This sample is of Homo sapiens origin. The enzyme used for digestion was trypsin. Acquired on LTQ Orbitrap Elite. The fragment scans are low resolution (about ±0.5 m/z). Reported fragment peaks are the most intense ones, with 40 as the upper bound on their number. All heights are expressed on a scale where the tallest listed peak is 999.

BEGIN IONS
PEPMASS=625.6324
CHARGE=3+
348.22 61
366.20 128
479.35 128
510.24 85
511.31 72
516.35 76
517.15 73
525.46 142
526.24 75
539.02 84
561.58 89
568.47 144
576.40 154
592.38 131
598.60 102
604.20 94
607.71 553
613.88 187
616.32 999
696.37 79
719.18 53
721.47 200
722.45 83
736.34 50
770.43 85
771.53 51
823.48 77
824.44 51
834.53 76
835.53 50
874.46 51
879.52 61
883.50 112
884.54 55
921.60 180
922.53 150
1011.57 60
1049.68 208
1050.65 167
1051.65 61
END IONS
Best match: IK[+4.0251]DM[+15.9949]DLWEQQEEER[+6.0201]
P(correct): 80%
Alternative assignments: other (20%)
Identified fragments:
ion	m/z
y4	568.47
y5	696.37
b6	736.34